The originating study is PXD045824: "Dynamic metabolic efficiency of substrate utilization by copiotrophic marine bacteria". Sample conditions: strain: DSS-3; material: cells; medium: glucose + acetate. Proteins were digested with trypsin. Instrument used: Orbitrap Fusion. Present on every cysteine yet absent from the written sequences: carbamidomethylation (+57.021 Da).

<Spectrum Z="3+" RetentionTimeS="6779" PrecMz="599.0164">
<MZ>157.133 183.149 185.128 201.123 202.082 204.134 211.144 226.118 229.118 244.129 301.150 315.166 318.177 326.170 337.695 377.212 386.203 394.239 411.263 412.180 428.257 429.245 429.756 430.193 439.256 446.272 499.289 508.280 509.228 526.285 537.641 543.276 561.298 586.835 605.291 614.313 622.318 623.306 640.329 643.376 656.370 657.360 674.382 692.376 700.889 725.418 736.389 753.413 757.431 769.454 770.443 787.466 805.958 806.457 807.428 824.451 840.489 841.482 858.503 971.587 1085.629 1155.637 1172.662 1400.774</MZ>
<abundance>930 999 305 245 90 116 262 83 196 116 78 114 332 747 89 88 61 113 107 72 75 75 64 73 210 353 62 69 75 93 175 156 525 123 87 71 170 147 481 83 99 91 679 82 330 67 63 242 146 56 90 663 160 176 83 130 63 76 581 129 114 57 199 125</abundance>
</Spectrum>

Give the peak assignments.
183.149  LP-CO internal
157.133  a2
326.170  PID internal
674.382  y6
787.466  y7
858.503  y8
561.298  y5
640.329  PIDLSN internal
446.272  y4
318.177  y3
700.889  y13 2+
185.128  b2
211.144  LP internal
201.123  LS internal
439.256  LPID internal
1172.662  y11
229.118  ID internal
806.457  y15 2+ iso1
537.641  y15 3+
805.958  y15 2+
757.431  y14 2+
824.451  b8
971.587  y9
1400.774  y13
586.835  y11 2+
244.129  DK internal
204.134  y2
315.166  LSN internal
1085.629  y10
394.239  y7 2+
656.370  y6-H2O
526.285  PIDLS internal
657.360  y6-NH3
202.082  SN internal
770.443  y7-NH3
337.695  y6 2+
807.428  b8-NH3
643.376  y12 2+
692.376  y13-NH3 2+
301.150  y3-NH3
841.482  y8-NH3
429.245  y4-NH3
428.257  y4-H2O
430.193  DLSN internal
429.756  y8 2+
840.489  y8-H2O
386.203  SNLA internal
1155.637  y11-NH3
769.454  y7-H2O

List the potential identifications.
  ALPIDLSNLALLDKNGK (0.99)